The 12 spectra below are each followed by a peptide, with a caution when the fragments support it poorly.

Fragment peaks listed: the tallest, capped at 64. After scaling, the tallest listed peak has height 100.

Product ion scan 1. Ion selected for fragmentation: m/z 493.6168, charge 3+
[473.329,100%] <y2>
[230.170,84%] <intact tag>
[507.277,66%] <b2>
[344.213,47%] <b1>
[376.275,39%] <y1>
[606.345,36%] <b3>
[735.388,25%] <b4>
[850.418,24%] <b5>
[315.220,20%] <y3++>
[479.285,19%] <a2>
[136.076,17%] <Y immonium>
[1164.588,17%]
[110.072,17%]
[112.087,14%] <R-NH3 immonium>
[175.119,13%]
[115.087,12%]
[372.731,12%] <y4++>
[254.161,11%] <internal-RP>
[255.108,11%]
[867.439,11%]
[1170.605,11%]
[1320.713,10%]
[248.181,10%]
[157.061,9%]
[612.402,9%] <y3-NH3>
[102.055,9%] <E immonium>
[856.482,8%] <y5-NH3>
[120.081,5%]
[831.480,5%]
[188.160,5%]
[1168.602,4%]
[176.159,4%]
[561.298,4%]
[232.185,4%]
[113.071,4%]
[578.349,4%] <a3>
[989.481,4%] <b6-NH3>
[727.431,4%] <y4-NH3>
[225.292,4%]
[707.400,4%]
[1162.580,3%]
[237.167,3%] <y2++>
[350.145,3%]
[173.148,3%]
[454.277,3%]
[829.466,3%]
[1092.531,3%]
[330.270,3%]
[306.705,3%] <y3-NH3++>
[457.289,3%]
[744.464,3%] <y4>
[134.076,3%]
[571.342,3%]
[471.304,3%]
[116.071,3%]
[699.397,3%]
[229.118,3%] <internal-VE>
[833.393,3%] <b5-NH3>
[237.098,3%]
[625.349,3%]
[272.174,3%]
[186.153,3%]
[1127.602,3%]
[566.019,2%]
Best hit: [TMT6plex]-NYVEN[Deamidated]RPK[TMT6plex]
Confidence: confident, 99%
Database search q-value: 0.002 | Stretches of unproven order: none

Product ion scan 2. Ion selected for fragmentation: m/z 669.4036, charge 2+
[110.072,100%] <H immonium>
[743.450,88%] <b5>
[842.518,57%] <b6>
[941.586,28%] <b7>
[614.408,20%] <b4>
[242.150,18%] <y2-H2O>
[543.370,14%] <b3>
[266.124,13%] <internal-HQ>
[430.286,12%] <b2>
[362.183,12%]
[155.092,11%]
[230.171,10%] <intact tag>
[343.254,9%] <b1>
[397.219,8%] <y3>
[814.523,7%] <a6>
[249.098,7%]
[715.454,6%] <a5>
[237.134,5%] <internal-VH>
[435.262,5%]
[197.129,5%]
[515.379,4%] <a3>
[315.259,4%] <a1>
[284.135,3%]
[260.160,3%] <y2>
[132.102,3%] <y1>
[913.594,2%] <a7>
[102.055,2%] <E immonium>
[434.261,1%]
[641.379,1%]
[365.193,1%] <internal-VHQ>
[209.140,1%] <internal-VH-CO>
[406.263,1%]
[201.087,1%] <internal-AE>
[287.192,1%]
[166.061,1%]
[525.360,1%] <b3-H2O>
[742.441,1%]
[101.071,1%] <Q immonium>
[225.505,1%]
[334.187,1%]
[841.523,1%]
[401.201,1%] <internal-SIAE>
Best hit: [TMT6plex]-LSIAEVVHQL
Confidence: confident, 99%
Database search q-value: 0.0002 | Protein: Cyclin-G-associated kinase (GAK, O14976) | Protein's organism: Homo sapiens | Stretches of unproven order: none

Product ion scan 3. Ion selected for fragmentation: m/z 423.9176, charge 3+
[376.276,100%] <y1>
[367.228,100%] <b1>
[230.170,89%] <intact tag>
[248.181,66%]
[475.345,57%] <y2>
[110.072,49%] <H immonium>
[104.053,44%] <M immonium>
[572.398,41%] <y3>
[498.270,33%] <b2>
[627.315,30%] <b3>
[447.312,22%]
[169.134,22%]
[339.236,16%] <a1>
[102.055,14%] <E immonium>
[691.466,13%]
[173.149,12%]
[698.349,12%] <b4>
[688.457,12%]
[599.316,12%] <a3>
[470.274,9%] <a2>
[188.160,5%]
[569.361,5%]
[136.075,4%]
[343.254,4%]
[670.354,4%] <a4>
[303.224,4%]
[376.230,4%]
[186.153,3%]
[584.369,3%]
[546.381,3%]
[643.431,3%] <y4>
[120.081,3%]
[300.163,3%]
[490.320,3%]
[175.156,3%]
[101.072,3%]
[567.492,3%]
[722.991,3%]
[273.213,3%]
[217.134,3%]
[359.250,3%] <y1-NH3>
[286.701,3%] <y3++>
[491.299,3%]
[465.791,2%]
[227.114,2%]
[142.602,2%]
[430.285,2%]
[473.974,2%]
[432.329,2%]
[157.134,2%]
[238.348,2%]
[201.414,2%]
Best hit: [TMT6plex]-HMEAPVK[TMT6plex]
Confidence: confident, 99%
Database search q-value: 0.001 | Protein: Mitogen-activated protein kinase kinase kinase 20 (MAP3K20, Q9NYL2) | Protein's organism: Homo sapiens | Stretches of unproven order: none

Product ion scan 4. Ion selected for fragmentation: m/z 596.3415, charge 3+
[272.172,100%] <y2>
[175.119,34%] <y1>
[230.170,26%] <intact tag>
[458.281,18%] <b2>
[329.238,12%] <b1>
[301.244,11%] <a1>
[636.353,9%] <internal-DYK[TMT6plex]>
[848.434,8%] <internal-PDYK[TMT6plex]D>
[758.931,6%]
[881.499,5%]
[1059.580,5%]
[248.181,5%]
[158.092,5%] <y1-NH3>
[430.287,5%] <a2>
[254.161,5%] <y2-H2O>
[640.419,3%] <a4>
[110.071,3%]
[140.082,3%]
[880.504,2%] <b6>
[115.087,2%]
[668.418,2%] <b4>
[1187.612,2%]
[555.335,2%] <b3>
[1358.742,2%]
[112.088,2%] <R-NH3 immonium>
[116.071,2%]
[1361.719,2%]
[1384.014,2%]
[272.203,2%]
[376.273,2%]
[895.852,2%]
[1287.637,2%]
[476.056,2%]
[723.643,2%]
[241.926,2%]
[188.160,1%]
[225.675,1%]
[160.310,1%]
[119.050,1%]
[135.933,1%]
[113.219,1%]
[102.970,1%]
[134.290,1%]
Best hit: [TMT6plex]-VEPLPDYK[TMT6plex]DPR
Confidence: confident, 99%
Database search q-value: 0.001 | Protein: Serine/threonine-protein kinase MARK2 (MARK2, Q7KZI7) | Protein's organism: Homo sapiens | Stretches of unproven order: P5-D6, Y7-D9

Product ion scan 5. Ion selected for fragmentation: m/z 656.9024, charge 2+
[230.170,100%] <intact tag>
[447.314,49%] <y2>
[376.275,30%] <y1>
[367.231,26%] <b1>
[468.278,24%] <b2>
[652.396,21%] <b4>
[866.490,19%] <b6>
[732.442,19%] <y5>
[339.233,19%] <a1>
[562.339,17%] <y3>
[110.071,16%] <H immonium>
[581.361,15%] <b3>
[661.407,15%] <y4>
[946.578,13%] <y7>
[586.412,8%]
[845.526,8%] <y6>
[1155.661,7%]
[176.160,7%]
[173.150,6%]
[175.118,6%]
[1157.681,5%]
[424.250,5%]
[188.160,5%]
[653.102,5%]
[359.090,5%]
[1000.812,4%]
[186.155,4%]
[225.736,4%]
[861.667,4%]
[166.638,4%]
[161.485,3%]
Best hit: [TMT6plex]-HTLAVDAK[TMT6plex]
Confidence: confident, 99%
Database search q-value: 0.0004 | Protein: Protein-tyrosine kinase 2-beta (PTK2B, Q14289) | Protein's organism: Homo sapiens | Stretches of unproven order: none

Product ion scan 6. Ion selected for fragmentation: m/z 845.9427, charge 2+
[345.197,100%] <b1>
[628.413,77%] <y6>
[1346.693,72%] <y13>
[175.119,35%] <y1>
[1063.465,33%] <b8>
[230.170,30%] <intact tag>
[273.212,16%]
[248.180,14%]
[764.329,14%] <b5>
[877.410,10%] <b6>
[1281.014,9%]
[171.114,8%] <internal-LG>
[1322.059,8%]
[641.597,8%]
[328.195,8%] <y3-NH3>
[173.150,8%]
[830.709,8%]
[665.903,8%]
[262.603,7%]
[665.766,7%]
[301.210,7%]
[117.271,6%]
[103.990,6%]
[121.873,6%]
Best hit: [TMT6plex]-N[Deamidated]GMC[Carbamidomethyl]AIADLGLAVR
Confidence: leaning, 75%

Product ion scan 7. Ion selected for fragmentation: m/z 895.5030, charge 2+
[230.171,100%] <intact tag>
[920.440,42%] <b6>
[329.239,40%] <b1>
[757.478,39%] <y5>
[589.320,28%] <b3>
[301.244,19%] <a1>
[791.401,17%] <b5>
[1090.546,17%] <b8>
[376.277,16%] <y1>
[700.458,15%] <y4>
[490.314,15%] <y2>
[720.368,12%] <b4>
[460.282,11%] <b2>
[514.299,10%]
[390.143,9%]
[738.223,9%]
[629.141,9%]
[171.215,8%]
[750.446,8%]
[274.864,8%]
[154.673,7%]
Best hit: [TMT6plex]-VMEMAELGPLNK[TMT6plex]
Confidence: confident, 99%
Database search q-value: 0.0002 | Protein: Tyrosine-protein kinase SYK (SYK, P43405) | Protein's organism: Homo sapiens | Stretches of unproven order: P9-L10

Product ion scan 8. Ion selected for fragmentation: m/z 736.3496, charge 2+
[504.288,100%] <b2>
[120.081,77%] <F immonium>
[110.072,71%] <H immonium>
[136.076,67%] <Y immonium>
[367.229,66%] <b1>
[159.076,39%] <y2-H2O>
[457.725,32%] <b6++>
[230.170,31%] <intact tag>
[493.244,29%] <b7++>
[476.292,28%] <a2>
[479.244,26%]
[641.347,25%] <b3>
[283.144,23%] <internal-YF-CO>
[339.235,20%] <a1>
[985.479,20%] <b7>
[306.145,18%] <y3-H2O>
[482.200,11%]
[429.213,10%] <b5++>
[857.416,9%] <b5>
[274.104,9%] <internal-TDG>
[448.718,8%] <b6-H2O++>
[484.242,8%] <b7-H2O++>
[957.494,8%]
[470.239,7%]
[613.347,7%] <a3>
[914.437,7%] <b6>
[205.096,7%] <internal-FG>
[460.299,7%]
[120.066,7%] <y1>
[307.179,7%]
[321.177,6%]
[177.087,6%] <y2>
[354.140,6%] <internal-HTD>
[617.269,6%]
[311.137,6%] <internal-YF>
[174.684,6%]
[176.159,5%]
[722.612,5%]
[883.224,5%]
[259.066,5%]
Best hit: [TMT6plex]-HHHTDGAYFGT
Confidence: confident, 99%
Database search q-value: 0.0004 | Protein: Casein kinase II subunit beta (CSNK2B, P67870) | Protein's organism: Homo sapiens | Stretches of unproven order: T4-D5, Y8-F9

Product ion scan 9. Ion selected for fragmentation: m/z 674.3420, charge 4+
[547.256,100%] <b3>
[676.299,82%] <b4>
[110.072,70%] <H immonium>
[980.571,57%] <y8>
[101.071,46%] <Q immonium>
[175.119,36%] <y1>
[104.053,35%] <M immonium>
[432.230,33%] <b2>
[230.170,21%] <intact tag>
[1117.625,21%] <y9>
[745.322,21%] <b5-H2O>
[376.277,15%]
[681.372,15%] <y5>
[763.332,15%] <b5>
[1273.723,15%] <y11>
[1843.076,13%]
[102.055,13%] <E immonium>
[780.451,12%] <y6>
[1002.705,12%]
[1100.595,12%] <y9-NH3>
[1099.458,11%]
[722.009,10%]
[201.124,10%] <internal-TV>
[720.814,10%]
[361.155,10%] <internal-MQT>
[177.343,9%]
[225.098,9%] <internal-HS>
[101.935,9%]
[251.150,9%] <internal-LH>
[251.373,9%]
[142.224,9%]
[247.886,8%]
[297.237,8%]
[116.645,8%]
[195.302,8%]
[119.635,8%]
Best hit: [TMT6plex]-SDDESQAMQTVGVHSIVQQLHR
Confidence: fairly confident, 90%
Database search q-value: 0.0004 | Protein: Ribosomal protein S6 kinase alpha-3 (RPS6KA3, P51812) | Protein's organism: Homo sapiens | Stretches of unproven order: S1-D2, Q6-V11, G12-V13, S15-I16, Q18-H21

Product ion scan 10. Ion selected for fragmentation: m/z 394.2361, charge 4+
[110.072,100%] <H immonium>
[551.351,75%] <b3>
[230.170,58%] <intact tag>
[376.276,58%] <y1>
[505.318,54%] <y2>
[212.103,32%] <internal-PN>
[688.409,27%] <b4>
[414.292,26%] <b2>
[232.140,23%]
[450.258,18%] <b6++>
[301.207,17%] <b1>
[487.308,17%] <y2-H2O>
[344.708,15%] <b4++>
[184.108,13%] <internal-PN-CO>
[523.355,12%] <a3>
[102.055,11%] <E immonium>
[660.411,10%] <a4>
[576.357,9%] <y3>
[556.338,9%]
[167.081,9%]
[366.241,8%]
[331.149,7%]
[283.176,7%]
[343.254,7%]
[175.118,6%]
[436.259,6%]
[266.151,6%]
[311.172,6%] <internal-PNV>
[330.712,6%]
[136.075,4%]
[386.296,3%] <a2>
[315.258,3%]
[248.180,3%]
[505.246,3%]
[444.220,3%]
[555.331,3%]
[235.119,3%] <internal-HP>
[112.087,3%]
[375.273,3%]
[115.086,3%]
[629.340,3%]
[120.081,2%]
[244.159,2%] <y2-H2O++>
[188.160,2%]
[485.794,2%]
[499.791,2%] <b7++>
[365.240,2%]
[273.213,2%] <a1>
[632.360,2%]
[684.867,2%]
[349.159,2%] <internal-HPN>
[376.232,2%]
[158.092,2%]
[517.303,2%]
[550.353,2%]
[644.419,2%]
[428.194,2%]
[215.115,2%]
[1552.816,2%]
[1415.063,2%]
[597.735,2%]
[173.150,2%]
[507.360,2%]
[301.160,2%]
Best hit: [TMT6plex]-AIHHPNVAEK[TMT6plex]
Confidence: confident, 99%
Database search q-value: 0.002 | Stretches of unproven order: P5-N6

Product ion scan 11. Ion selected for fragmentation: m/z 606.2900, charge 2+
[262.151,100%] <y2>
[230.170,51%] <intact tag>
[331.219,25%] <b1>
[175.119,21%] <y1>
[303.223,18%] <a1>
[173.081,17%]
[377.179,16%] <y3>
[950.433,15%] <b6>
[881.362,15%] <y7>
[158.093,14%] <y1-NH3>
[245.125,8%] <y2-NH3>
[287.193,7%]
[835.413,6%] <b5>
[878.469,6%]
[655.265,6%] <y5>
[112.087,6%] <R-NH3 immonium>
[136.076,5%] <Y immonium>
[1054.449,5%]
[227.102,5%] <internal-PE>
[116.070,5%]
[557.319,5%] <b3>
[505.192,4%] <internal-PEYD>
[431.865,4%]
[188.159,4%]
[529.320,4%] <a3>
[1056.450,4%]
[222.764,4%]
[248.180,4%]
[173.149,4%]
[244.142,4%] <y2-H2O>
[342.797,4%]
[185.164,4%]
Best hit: [TMT6plex]-TPEYDDSR
Confidence: confident, 99%
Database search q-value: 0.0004 | Protein: Mitogen-activated protein kinase kinase kinase 2 (MAP3K2, Q9Y2U5) | Protein's organism: Homo sapiens | Stretches of unproven order: P2-E3, Y4-D5

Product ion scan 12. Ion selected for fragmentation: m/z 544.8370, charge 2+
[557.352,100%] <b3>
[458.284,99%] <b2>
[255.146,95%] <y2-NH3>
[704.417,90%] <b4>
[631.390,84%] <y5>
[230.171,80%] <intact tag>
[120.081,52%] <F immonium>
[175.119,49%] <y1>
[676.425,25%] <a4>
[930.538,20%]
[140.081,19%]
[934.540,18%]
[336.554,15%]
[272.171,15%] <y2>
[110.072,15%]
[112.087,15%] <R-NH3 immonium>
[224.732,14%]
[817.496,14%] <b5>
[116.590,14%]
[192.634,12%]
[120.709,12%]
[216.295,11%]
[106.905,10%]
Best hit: [TMT6plex]-LDVFLPR
Confidence: confident, 98%
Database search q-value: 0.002 | Protein: DNA-dependent protein kinase catalytic subunit (PRKDC, P78527) | Protein's organism: Homo sapiens | Stretches of unproven order: L1-D2

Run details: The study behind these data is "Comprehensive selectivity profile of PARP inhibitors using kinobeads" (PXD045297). The specimen is from Homo sapiens. Kinobeads competition pull-down with PARP inhibitors (olaparib, talazoparib, niraparib) in a lysate mix of human cell lines and placenta, in a 9-point dose-response with TMT quantification. The aim is to find kinase off-targets of each inhibitor. Proteins were cut into peptides with trypsin.